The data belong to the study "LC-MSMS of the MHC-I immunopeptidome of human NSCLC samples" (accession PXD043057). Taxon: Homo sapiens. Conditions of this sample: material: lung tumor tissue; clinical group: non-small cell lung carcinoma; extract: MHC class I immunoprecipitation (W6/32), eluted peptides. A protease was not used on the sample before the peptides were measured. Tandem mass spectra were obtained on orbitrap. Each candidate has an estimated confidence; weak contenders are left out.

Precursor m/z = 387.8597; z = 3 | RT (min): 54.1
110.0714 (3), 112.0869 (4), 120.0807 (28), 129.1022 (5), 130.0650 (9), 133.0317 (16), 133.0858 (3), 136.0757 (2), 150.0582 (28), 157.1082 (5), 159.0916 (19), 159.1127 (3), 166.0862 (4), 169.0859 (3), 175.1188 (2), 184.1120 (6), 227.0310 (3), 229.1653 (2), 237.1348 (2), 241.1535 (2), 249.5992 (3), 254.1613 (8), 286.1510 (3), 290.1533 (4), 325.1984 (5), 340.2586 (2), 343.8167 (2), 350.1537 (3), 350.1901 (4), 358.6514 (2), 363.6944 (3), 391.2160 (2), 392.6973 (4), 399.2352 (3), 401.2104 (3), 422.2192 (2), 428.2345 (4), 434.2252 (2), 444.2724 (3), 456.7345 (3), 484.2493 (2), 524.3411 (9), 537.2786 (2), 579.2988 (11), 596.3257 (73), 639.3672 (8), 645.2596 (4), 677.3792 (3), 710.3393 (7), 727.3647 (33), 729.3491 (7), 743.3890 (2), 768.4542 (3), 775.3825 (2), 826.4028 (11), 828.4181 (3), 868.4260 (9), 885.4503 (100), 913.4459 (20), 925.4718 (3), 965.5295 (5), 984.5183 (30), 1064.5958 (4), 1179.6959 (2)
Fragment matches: [(150.0582, "y1 +M"), (254.1613, "b2 +RP"), (325.1984, "b3 +A"), (241.1535, "b4²⁺ +R"), (596.3257, "b5 +D"), (727.3647, "b6 +M"), (913.4459, "b7 +W"), (237.1348, "b2-NH3"), (579.2988, "b5-NH3"), (290.1533, "b5-NH3²⁺"), (710.3393, "b6-NH3"), (885.4503, "a7"), (112.0869, "immonium R-NH3"), (159.0916, "immonium W")]
Peptide matches:
  RPARDMWVM | 0.99
Molecular formula: C50H80N16O12S2; Calculated monoisotopic mass: 1160.5583 Da; Precursor mass error: -0.9 ppm; Intensity explained: 56%; Protein: B-lymphocyte antigen CD19 (CD19, P15391); Residues: 234-242